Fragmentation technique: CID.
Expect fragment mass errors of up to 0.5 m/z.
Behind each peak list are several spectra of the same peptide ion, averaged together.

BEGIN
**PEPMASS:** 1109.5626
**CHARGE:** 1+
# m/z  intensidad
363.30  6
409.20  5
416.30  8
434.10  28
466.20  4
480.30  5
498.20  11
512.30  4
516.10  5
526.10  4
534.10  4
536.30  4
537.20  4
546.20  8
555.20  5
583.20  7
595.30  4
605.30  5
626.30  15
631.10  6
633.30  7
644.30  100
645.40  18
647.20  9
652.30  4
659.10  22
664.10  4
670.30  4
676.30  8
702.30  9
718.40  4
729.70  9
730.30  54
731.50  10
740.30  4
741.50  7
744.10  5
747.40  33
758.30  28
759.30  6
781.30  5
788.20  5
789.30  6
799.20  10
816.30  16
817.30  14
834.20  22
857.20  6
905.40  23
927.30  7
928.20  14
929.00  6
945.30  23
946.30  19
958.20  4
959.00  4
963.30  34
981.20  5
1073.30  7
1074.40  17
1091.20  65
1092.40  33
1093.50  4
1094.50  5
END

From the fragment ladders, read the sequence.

In neutral form, the 1+ precursor at m/z 1109.5626 has a mass of 1108.555 Da.

Reading the y ions from the C-terminus, with water plus a proton (19.018) as the start:
y 434.10: +415.08 = unidentified residues
y 644.30: +210.20 = a mass that would fit L/I + P
y 758.30: +114.00 = N
y 905.40: +147.10 = F
The last y ion falls 204.16 short of MH+, which corresponds to a mass that would fit C + T, or F + G, or G + M(+15.99)

b ladder, read from the N-terminal end, beginning with a proton (1.007):
b 747.40: +746.39 = unidentified residues
b 834.20: +86.80 = S
b 963.30: +129.10 = E
Delta mass, final b ion to full peptide (MH+ minus water): 128.25 = K/Q

Given the precursor mass, the b ion at 747.40 and the y ion at 434.10 break bonds that are 70.93 apart: A

Together the steps give [204.16 Da]FN[210.20 Da]ASE(K/Q), with each open stretch written as its mass.

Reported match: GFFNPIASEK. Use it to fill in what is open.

204.16: GF, 204.090 by calculation
210.20: PI, 210.137 by calculation
Whole peptide: calculated 1108.555 Da, measured 1108.555.

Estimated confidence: 0.99
Fragment ions: {"y6": 644.30, "b7-NH3": 730.30, "b9": 963.30, "b7": 747.40, "y7": 758.30, "y4": 434.10, "b9-H2O": 945.30, "y8": 905.40, "b8": 834.20, "y6 isotope": 645.40, "b8-H2O": 816.30, "y6-H2O": 626.30, "y7 isotope": 759.30}